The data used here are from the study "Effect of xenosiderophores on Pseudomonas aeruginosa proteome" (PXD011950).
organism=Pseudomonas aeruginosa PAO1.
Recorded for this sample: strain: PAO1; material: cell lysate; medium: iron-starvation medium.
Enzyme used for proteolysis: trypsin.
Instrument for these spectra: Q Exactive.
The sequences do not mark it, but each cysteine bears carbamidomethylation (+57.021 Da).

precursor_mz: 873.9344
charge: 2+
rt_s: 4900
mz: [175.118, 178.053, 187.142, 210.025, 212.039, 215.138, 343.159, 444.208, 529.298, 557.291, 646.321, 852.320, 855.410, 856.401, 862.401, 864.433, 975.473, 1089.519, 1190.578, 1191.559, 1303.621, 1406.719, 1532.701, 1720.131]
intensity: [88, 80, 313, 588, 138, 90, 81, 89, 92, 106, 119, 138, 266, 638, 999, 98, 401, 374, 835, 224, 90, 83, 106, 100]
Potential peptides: {"TIDNLTNISENATNAR": 0.99}
Calculated monoisotopic mass: 1745.8544 Da
Mass error: -0.1 ppm
Intensity explained: 60%
Backbone bonds with an ion: 8 of 15
Source protein: B-type flagellin (fliC, P72151)
Residues: 429-444
Order taken from the database: T1-I2, D3-N4, S9-E10, N11-A15
Assignments: 175.118 (y1), 646.321 (y6), 862.401 (y8), 975.473 (y9), 1089.519 (y10), 1190.578 (y11), 1532.701 (y14), 215.138 (b2), 444.208 (b4), 557.291 (b5), 187.142 (a2), 529.298 (a5), 343.159 (internal IDN)